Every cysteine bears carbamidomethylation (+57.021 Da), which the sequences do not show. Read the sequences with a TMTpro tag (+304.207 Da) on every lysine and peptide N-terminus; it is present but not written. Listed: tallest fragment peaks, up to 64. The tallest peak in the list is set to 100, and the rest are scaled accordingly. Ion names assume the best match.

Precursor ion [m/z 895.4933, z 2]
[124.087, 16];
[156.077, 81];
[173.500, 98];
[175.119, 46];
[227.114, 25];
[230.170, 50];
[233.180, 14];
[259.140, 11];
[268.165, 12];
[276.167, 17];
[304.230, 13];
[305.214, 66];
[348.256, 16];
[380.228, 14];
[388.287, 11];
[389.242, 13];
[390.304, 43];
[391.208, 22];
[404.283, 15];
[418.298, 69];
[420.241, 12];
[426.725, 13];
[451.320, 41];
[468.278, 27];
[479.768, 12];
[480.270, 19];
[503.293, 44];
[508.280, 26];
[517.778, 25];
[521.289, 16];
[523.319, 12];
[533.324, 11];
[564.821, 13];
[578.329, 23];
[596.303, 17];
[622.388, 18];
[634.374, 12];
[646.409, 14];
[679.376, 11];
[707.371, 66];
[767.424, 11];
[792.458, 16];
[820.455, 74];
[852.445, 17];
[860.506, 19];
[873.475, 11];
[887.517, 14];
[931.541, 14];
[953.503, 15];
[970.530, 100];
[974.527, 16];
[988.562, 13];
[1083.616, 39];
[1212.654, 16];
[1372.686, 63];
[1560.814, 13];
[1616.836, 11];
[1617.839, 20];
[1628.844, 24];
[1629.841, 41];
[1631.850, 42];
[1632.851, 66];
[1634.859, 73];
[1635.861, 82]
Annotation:
970.53	y9
820.46	b4
418.30	b1
305.21	intact tag
707.37	b3
1372.69	y12
175.12	y1
503.29	y4
390.30	a1
1083.62	y10
578.33	b2
276.17	y2
596.30	int. PGLAEQ
792.46	a4
974.53	b6
1212.65	y11
953.50	y9-NH3
268.17	int. LPG
679.38	a3
259.14	y2-NH3
873.48	y8
Likeliest peptide: ICELPGLAEQVTR (0.99)
Elemental formula: C71[13C]7H133N19[15N]2O24S
Precursor error: -0.5 ppm
Share of listed intensity explained: 41%
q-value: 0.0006
Neutral mass: 1788.972 Da
Order taken from the database: L7-E9, Q10-V11

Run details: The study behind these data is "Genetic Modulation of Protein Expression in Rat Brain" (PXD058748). Sample source (organism): Rattus norvegicus. The protease used was trypsin. Instrument: Orbitrap Fusion, HCD.